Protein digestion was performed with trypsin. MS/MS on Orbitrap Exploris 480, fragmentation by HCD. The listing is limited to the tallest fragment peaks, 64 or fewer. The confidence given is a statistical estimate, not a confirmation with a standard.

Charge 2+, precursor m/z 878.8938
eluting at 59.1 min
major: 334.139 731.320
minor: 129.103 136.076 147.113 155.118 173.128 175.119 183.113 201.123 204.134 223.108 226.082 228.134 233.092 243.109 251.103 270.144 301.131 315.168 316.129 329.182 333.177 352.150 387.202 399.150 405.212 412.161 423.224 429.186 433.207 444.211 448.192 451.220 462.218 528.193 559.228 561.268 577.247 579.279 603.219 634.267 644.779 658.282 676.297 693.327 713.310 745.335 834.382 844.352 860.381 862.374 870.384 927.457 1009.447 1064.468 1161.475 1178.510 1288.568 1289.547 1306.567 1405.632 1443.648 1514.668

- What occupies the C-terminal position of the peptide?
  Lysine, i.e. K.

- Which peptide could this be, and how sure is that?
  YSTVQNWFPGDEEGK
Certainty: 99%

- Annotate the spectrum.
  [(147.11, "y1"), (204.13, "y2"), (333.18, "y3"), (462.22, "y4"), (577.25, "y5"), (634.27, "y6"), (731.32, "y7"), (1064.47, "y9"), (1178.51, "y10"), (1306.57, "y11"), (1405.63, "y12"), (251.10, "b2"), (352.15, "b3"), (451.22, "b4"), (579.28, "b5"), (693.33, "b6"), (129.10, "y1-H2O"), (315.17, "y3-H2O"), (444.21, "y4-H2O"), (713.31, "y7-H2O"), (860.38, "y8-H2O"), (1161.48, "y10-NH3"), (1288.57, "y11-H2O"), (1289.55, "y11-NH3"), (644.78, "y11-H2O^2+"), (745.34, "y13-NH3^2+"), (233.09, "b2-H2O"), (334.14, "b3-H2O"), (433.21, "b4-H2O"), (561.27, "b5-H2O"), (676.30, "b6-NH3"), (862.37, "b7-NH3"), (1009.45, "b8-NH3"), (223.11, "a2"), (423.22, "a4"), (870.38, "precursor-NH3^2+"), (173.13, "int. TV-CO"), (183.11, "int. TV-H2O"), (201.12, "int. TV"), (228.13, "int. VQ"), (243.11, "int. QN"), (301.13, "int. NW"), (329.18, "int. TVQ"), (399.15, "int. PGDE"), (429.19, "int. QNW"), (528.19, "int. PGDEE"), (136.08, "immonium Y")]

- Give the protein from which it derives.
  Iron-regulated ABC transporter membrane component SufB (Pden_3964, A1B936), residues 293 to 307.

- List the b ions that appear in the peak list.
  b2, b3, b4, b5 and b6.